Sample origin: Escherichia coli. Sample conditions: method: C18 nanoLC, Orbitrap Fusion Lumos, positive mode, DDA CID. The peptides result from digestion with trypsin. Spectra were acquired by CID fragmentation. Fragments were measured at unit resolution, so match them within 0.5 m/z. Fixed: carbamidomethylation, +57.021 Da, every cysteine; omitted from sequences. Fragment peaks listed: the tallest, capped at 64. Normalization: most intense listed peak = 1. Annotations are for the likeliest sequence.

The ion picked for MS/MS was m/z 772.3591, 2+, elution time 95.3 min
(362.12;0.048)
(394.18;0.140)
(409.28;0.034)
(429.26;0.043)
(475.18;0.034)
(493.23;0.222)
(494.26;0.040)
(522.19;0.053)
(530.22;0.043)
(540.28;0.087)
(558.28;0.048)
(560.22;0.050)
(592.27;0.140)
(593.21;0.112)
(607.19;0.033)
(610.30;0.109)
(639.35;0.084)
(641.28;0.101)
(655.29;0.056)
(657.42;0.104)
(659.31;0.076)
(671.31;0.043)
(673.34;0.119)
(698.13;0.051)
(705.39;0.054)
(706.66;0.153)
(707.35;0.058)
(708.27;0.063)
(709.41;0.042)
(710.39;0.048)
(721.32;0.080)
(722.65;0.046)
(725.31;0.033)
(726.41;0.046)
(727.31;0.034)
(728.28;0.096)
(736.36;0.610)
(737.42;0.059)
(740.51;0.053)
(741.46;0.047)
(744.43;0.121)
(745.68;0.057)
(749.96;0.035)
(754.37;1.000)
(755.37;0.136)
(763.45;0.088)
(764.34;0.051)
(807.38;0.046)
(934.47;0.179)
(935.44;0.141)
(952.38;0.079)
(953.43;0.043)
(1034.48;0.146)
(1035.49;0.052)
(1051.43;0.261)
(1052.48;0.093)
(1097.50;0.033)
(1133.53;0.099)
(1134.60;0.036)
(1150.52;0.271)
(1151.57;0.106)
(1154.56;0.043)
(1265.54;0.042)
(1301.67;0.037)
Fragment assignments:
  394.18 y3 +DM[+15.9949]L
  493.23 y4 +V
  705.39 y6 +LV
  934.47 y8 +DN
  1097.50 y9 +Y
  1154.56 y10 +G
  1301.67 y11 +F
  610.30 b6
  725.31 b7 +D
  952.38 b9 +NL
  1051.43 b10 +V
  1150.52 b11 +V
  1265.54 b12 +D
  475.18 y4-18
  429.26 b5-18
  707.35 b7-18
  708.27 b7-17
  1034.48 b10-17
  1133.53 b11-17
  362.12 a4
  592.27 y5 or b6-18
  763.45 precursor-18^2+
  494.26 y4 iso1
  953.43 b9 iso1
  1035.49 b10-17 iso1
  1052.48 b10 iso1
  1134.60 b11-17 iso1
  1151.57 b11 iso1
First choice: GANFGYDNLVVDM[+15.9949]L (confident)
Modifications: oxidation on M13 | Chemical formula: C68H102N16O23S | Theoretical neutral mass: 1542.7024 Da | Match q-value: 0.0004 | Source protein: 2-dehydro-3-deoxyphosphooctonate aldolase (kdsA, Q8XDE7) | Protein's organism: Escherichia coli | Neutral mass: 1542.704 Da | Termini: one end was not made by the enzyme